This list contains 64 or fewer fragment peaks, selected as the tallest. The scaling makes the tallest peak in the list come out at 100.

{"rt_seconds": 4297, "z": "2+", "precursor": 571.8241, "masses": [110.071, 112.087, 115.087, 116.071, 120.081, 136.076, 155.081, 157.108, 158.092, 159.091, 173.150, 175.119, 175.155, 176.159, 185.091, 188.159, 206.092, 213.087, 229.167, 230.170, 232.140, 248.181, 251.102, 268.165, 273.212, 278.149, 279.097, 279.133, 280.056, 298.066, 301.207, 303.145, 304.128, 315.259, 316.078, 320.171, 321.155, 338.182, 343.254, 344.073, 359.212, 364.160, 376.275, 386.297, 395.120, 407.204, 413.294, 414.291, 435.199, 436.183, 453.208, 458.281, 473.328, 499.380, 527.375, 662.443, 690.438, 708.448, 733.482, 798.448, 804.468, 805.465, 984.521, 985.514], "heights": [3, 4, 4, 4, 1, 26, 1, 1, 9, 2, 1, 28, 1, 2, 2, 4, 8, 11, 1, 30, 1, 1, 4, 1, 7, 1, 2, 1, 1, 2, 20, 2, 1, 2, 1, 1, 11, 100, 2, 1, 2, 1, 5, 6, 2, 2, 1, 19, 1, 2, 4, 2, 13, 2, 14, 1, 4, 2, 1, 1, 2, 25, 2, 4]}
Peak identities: 175.119 is y1 +R | 338.182 is y2 +Y | 453.208 is y3 +N[+0.9840] | 301.207 is b1 +[+229.1629]-A | 414.291 is b2 +I | 527.375 is b3 +L | 690.438 is b4 +Y | 805.465 is b5 +N[+0.9840] | 157.108 is y1-H2O | 158.092 is y1-NH3 | 320.171 is y2-H2O | 321.155 is y2-NH3 | 435.199 is y3-H2O | 436.183 is y3-NH3 | 273.212 is a1 | 386.297 is a2 | 499.380 is a3 | 662.443 is a4 | 251.102 is int. YN[+0.9840]-CO | 279.097 is int. YN[+0.9840] | 112.087 is Imm-R-NH3 | 136.076 is Imm-Y | 230.170 is tag ion
Ranking: {"[+229.1629]-AILYN[+0.9840]YR": "99%"}
PTMs: a TMT 6/10/11-plex tag on the N-terminus and deamidation on N5
Formula: C51[13C]4H84N11[15N]O14
Calculated mass: 1141.6334 Da
Share of listed intensity explained: 75%
Bonds covered: 6 of 6
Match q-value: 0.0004
Protein: Complement C3 (C3, Q2UVX4)
Protein positions: 848-854
Measured neutral mass: 1141.634 Da

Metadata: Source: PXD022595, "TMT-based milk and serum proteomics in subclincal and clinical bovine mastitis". The sample comes from Bos taurus. Experimental condition: material: serum. For digestion, trypsin was used. Spectra from Q Exactive.